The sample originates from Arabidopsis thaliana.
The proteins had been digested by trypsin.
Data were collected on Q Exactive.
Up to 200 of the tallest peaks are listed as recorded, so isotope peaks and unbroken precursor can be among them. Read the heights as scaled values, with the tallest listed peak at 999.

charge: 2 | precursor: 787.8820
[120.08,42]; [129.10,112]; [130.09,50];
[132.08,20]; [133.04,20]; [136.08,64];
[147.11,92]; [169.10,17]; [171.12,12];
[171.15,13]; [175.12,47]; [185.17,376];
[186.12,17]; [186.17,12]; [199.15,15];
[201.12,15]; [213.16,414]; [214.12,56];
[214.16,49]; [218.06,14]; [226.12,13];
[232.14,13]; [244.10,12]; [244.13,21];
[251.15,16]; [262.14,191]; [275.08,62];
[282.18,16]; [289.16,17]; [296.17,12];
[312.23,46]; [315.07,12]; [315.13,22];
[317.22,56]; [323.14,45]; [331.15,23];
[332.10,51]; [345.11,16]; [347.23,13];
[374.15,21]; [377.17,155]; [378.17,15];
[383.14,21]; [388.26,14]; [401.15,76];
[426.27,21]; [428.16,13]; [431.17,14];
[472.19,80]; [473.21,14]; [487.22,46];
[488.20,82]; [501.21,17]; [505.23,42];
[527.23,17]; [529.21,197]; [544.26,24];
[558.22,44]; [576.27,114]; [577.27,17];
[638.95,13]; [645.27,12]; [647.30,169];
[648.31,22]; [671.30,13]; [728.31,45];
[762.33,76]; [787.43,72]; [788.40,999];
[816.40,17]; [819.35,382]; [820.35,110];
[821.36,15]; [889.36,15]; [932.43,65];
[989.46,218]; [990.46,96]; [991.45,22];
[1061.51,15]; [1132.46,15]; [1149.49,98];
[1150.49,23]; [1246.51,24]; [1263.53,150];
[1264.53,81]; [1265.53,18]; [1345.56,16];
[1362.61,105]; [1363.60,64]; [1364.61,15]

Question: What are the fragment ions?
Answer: b2 (213.16); y8 (819.35); a2 (185.17); y10 (989.46); y2 (262.14); y6 (647.30); y3 (377.17); y12 (1263.53); y5 (576.27); y1-H2O (129.10); y8 isotope (820.35); y13 (1362.61); y11 (1149.49); y10 isotope (990.46); y1 (147.11); y4-NH3 (488.20); y12 isotope (1264.53); y7 (762.33); y9 (932.43); int NC(cam) (275.08); int VN (214.12); int NC(cam)G (332.10); y1-NH3 (130.09); b2 isotope (214.16); b3 (312.23); y4-H2O (487.22); y4 (505.23); y12-NH3 (1246.51); int C(cam)GI (331.15); y11 isotope (1150.49); int AQN(deam) (315.13); y6 isotope (648.31); int VNC(cam) (374.15); y2-H2O (244.13); b4 (426.27); C(cam) immonium (133.04); y12 2nd isotope (1265.53); y5 isotope (577.27); int VN-CO (186.12); y13-NH3 (1345.56); int VV (199.15); y11-NH3 (1132.46); y8 2nd isotope (821.36); y3 isotope (378.17); int C(cam)G (218.06); int VV-CO (171.15); a2 isotope (186.17); int QN(deam) (244.10); int GI (171.12)

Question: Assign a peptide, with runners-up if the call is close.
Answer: IVVNC(cam)GIGDAAQN(deam)DK
Est. probability: 0.99

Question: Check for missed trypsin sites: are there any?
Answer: None were missed.

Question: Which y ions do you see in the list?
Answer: y1, y2, y3, y4, y5, y6, y7, y8, y9, y10, y11, y12 and y13.

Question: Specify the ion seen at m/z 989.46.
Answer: m/z 989.46 is due to y10, that is, the last 10 residues (GIGDAAQNDK), charge 1+.